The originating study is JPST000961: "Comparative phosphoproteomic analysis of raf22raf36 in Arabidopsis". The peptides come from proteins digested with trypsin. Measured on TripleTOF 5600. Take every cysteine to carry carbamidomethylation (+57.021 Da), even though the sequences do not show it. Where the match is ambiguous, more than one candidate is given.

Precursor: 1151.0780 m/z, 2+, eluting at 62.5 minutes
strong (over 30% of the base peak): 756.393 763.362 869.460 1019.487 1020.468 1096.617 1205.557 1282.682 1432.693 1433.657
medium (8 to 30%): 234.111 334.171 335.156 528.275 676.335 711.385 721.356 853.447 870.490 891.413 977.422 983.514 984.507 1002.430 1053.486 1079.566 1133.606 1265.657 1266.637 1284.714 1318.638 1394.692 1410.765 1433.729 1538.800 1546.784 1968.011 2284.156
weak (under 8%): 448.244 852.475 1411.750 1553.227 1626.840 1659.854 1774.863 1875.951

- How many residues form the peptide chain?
  The peptide is 21 residues long.

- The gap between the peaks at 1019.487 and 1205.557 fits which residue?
  The match is tryptophan (W): gap 186.070, residue mass 186.079.

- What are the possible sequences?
  1. LNQATDIINLWQQSGGNLTSQ (prob. 99%)

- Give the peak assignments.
  234.111 y2; 335.156 y3; 448.244 y4; 676.335 y7; 763.362 y8; 891.413 y9; 1019.487 y10; 1205.557 y11; 1318.638 y12; 1432.693 y13; 528.275 b5; 756.393 b7; 869.460 b8; 983.514 b9; 1096.617 b10; 1282.682 b11; 1410.765 b12; 1538.800 b13; 1002.430 y10-NH3; 852.475 b8-NH3; 1079.566 b10-NH3; 1265.657 b11-NH3; 1411.750 b12 13C